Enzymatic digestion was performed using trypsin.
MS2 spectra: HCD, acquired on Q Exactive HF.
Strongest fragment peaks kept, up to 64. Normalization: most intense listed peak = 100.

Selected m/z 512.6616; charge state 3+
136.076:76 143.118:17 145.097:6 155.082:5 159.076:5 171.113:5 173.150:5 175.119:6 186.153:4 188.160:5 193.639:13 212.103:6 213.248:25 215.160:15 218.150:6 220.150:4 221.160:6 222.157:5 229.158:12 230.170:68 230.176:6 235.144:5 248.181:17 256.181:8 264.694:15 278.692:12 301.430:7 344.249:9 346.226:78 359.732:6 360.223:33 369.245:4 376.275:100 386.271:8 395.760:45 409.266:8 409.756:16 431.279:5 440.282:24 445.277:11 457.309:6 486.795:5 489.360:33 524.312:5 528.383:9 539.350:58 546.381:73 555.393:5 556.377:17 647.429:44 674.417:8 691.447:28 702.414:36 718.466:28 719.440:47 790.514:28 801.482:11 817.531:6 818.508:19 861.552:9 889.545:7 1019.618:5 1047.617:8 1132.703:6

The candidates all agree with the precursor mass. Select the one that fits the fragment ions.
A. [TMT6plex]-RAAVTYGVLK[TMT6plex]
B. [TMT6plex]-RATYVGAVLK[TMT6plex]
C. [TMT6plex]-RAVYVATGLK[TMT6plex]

[TMT6plex]-RAVYVATGLK[TMT6plex], listed as C.

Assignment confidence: almost certain, 99%
Fragment annotation:
136.076  immonium Y
143.118  int(AV-CO)
159.076  int(TG)
171.113  int(AV)
193.639  b1^2
220.150  b2-H2O^2
229.158  b2^2
230.170  intact tag
278.692  b3^2
360.223  b4^2
376.275  y1
386.271  b1
409.266  y6^2
409.756  b5^2
440.282  b2-NH3
445.277  b6^2
457.309  b2
486.795  b7-H2O^2
489.360  y2
524.312  b8^2
528.383  a3
539.350  b3-NH3
546.381  y3
556.377  b3
647.429  y4
691.447  a4
702.414  b4-NH3
718.466  y5
719.440  b4
790.514  a5
801.482  b5-NH3
817.531  y6
818.508  b5
861.552  a6
889.545  b6
1019.618  a8
1047.617  b8